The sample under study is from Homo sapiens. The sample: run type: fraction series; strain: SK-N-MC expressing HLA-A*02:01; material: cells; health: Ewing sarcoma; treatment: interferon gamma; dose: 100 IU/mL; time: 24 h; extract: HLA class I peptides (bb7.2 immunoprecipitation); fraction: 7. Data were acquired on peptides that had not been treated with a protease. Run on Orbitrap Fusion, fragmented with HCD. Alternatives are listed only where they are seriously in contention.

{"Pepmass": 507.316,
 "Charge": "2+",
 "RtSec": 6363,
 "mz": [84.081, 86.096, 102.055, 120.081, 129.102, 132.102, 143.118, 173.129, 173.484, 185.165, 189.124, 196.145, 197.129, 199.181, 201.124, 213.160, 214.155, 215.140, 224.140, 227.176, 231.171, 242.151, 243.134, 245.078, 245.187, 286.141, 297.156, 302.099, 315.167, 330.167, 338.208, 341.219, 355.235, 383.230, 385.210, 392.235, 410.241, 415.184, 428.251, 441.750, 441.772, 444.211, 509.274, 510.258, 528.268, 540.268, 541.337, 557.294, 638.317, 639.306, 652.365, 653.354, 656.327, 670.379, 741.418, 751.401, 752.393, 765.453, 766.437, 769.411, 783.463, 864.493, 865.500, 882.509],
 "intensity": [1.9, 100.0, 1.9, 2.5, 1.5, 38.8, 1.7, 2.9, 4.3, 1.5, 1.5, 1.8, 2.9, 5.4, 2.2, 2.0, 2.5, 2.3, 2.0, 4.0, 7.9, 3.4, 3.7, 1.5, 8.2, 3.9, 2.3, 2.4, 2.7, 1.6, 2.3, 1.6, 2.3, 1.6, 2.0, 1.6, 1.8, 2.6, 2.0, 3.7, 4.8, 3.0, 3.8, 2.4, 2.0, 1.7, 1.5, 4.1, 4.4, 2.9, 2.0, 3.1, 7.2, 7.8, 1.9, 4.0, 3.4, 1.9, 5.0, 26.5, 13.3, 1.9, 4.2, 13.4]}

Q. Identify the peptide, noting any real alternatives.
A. ILNSLEIVL (prob. 99%)

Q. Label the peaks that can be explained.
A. 86.096 imm. L/I, 102.055 imm. E, 132.102 y1, 173.129 internal SL-CO, 199.181 a2, 201.124 internal SL, 213.160 y2-H2O, 215.140 internal LE-CO, 227.176 b2, 231.171 y2, 243.134 internal LE, 297.156 internal LNS-H2O, 315.167 internal LNS, 330.167 internal SLE, 341.219 b3, 410.241 b4-H2O, 428.251 b4, 444.211 internal NSLE, 541.337 b5, 652.365 b6-H2O, 653.354 b6-NH3, 670.379 b6, 765.453 b7-H2O, 766.437 b7-NH3, 783.463 b7, 865.500 b8-NH3

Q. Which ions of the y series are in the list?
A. y1 and y2.

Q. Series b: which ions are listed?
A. b2, b3, b4, b5, b6 and b7.

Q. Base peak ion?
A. Peak m/z 86.096 -> imm. L/I: the immonium ion of leucine or isoleucine.